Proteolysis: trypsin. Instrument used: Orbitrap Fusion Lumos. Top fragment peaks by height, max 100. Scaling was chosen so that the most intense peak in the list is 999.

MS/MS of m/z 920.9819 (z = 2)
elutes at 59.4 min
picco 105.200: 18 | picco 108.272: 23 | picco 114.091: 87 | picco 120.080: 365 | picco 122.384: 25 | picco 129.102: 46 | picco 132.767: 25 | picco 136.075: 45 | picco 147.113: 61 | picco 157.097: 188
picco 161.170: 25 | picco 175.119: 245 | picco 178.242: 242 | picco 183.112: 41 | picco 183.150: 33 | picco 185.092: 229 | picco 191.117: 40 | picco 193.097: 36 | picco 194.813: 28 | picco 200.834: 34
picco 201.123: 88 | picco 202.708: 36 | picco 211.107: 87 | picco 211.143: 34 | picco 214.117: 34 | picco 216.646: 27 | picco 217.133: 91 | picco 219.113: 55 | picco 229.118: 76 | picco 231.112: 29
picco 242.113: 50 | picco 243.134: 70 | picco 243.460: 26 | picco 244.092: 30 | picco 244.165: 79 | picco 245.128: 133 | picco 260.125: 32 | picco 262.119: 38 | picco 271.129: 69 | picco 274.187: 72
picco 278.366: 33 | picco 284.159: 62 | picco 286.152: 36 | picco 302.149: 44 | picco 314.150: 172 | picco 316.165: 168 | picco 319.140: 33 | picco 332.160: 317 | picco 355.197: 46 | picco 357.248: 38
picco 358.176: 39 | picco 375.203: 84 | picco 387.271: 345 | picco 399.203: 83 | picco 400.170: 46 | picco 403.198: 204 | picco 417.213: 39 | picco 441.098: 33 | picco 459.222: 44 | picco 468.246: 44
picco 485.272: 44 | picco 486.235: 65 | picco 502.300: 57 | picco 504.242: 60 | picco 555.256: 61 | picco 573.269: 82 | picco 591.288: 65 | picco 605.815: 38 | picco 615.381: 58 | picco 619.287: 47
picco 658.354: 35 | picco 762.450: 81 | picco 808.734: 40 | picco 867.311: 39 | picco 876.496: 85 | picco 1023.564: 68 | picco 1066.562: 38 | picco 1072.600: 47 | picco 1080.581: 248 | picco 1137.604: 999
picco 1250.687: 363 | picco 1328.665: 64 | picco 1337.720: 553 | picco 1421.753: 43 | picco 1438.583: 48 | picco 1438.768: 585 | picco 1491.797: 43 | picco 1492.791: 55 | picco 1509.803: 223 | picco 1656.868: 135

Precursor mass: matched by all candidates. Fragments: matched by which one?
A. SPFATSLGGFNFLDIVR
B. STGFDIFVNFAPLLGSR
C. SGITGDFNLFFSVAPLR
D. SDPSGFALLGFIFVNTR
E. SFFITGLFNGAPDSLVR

Option A: SPFATSLGGFNFLDIVR. Matching the b and y ions to the spectrum gives 19 for A, 1 for B, 1 for C, 1 for D and 3 for E.

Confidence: 0.99
Marked peaks: immonium F (120.080), a2 (157.097), y1 (175.119), internal SL-H2O (183.112), b2 (185.092), internal FA-CO (191.117), internal SL (201.123), internal PF-CO (217.133), internal FA (219.113), internal LD (229.118), internal ATS-H2O (242.113), internal PF (245.128), internal ATS (260.125), internal FN (262.119), y2 (274.187), b3-H2O (314.150), internal PFA (316.165), internal GFN (319.140), b3 (332.160), a4 (375.203), y3 (387.271), b4 (403.198), internal PFAT (417.213), y4-NH3 (485.272), b5-H2O (486.235), y4 (502.300), b5 (504.242), b6-H2O (573.269), y5 (615.381), y6 (762.450), y7 (876.496), y8 (1023.564), y9 (1080.581), y10 (1137.604), y11 (1250.687), y12 (1337.720), y13-NH3 (1421.753), y13 (1438.768), y14-H2O (1491.797), y14-NH3 (1492.791), y14 (1509.803), y15 (1656.868)